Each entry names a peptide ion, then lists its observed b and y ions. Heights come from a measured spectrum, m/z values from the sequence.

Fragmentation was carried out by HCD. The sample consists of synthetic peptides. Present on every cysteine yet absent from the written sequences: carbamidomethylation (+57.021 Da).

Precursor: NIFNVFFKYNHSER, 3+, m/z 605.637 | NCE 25
1227.591,1(y9) 1080.522,2(y8) 933.454,2(y7) 850.931,2(y13++) 805.359,4(y6)
794.389,100(y12++) 756.375,2(b12++) 720.855,19(y11++) 663.833,7(y10++) 642.295,2(y5)
614.299,12(y9++) 588.314,1(b5) 540.765,3(y8++) 528.253,1(y4) 467.230,2(y7++)
391.194,1(y3) 375.203,3(b3) 228.134,16(b2) 175.119,1(y1)

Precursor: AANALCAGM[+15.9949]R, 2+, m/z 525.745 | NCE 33
908.408,16(y8) 794.365,26(y7) 723.328,66(y6) 610.244,100(y5) 601.276,1(b6)
490.226,1(y9++) 454.707,4(y8++) 450.213,30(y4) 441.246,7(b5) 397.686,2(y7++)
379.176,16(y3) 362.167,7(y6++) 328.162,37(b4) 322.154,2(y2) 305.625,3(y5++)
257.124,47(b3) 175.119,5(y1) 143.081,19(b2)

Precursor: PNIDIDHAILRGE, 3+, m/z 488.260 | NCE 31
1138.585,13(y10) 1023.558,5(y9) 910.474,18(y8) 795.447,26(y7) 683.360,100(y12++)
668.325,23(b6) 658.388,82(y6) 626.338,79(y11++) 587.351,68(y5) 569.796,69(y10++)
553.298,2(b5) 512.283,33(y9++) 474.267,38(y4) 455.741,21(y8++) 440.214,14(b4)
438.714,14(b8++) 403.196,37(b7++) 398.227,46(y7++) 361.183,10(y3) 325.187,11(b3)
294.179,2(y5++) 212.103,58(b2) 205.082,2(y2) 148.060,17(y1)

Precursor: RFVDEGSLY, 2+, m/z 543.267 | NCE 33
904.452,49(b8) 791.368,100(b7) 704.336,22(b6) 647.315,12(b5) 518.272,26(b4)
403.245,6(b3) 396.188,2(b7++) 352.672,2(b6++) 324.161,2(b5++) 304.177,1(b2)
295.165,14(y2) 182.081,71(y1)

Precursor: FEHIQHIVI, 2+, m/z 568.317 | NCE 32
905.463,17(b7) 859.515,5(y7) 792.379,100(b6) 722.456,5(y6) 655.320,27(b5)
609.372,3(y5) 527.261,9(b4) 502.769,9(b8++) 453.235,42(b7++) 414.177,20(b3)
396.693,79(b6++) 277.118,5(b2) 231.170,22(y2) 132.102,6(y1)

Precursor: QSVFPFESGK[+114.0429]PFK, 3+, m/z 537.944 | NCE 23
1150.589,3(y9) 1053.536,3(y8) 906.468,20(y7) 835.398,10(b7) 777.425,41(y6)
742.383,4(y12++) 706.356,11(b6) 698.867,4(y11++) 690.393,16(y5) 649.332,30(y10++)
633.372,2(y4) 575.798,100(y9++) 559.287,13(b5) 527.272,4(y8++) 462.235,11(b4)
453.738,7(y7++) 391.234,17(y3) 389.216,19(y6++) 345.700,3(y5++) 317.190,1(y4++)
315.166,2(b3) 294.181,1(y2) 216.098,3(b2) 147.113,5(y1)

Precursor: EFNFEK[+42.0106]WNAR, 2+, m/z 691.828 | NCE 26
1208.537,1(b9) 1106.538,51(y8) 1023.457,2(b7) 992.495,56(y7) 845.426,100(y6)
837.378,4(b6) 716.384,86(y5) 667.272,4(b5) 627.307,4(y9++) 553.773,19(y8++)
546.278,87(y4) 538.230,8(b4) 496.751,18(y7++) 423.217,2(y6++) 391.161,25(b3)
360.199,44(y3) 358.696,3(y5++) 277.118,23(b2) 246.156,19(y2) 175.119,11(y1)

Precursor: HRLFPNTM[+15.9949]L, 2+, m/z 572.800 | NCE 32
1013.499,5(b8) 1007.534,3(y8) 866.463,26(b7) 765.415,66(b6) 651.373,6(b5)
591.281,30(y5) 554.320,100(b4) 507.253,13(b8++) 494.228,1(y4) 433.735,56(b7++)
407.251,15(b3) 383.211,36(b6++) 380.185,13(y3) 326.190,7(b5++) 294.167,24(b2)
279.137,31(y2) 277.664,4(b4++) 132.102,5(y1)

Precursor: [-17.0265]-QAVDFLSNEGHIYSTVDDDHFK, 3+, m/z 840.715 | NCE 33
1533.697,3(y13) 1476.675,2(y12) 1339.616,11(y11) 1226.532,28(y10) 1181.522,2(b11)
1120.000,4(y19++) 1063.469,19(y9) 1062.487,6(y18++) 1045.453,2(b19++) 988.953,12(y17++)
976.437,7(y8) 932.411,24(y16++) 888.895,6(y15++) 875.389,7(y7) 858.399,1(b8)
831.873,4(y14++) 823.378,3(b15++) 776.321,12(y6) 767.352,5(y13++) 738.841,4(y12++)
661.294,10(y5) 657.324,3(b6) 546.267,13(y4) 544.240,17(b5) 431.240,22(y3)
397.172,100(b4) 294.181,14(y2) 282.145,34(b3) 183.076,3(b2) 147.113,5(y1)

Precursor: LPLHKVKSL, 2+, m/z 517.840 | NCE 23
921.588,10(y8) 824.535,17(y7) 816.545,17(b7) 711.451,17(y6) 688.450,11(b6)
589.382,6(b5) 574.392,9(y5) 461.298,100(y8++) 452.292,31(b8++) 446.297,6(y4)
412.771,17(y7++) 408.776,28(b7++) 347.229,7(y3) 219.134,21(y2) 211.144,11(b2)
132.102,4(y1)

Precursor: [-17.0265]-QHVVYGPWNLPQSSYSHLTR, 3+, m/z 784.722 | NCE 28
1177.579,17(b10) 1175.580,100(y10) 1078.528,16(y9) 1064.495,28(b9) 1003.000,15(y17++)
953.466,32(y16++) 950.452,28(b8) 913.928,99(b16++) 871.934,35(y15++) 870.412,31(b15++)
863.437,29(y7) 843.423,18(y14++) 788.881,53(b14++) 776.405,27(y6) 764.373,11(b7)
667.320,25(b6) 613.342,9(y5) 610.298,19(b5) 589.293,10(b10++) 588.294,68(y10++)
475.730,12(b8++) 447.235,51(b4) 348.167,67(b3) 276.167,11(y2) 249.098,51(b2)
175.119,20(y1)

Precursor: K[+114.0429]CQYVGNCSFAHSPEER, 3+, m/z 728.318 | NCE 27
1211.493,6(b9) 1059.485,14(y9) 1004.917,5(b16++) 972.453,14(y8) 970.904,56(y16++)
964.431,7(b7) 940.396,19(b15++) 890.889,81(y15++) 827.348,75(b13++) 826.860,67(y14++)
825.385,28(y7) 793.366,34(b5) 783.832,14(b12++) 754.348,45(y6) 745.328,69(y13++)
695.794,100(y12++) 694.298,20(b4) 667.283,13(y11++) 617.289,54(y5) 610.262,9(y10++)
531.234,27(b3) 530.257,43(y4) 486.730,8(y8++) 413.196,5(y7++) 403.176,31(b2)
377.678,20(y6++) 304.162,34(y2) 175.119,12(y1)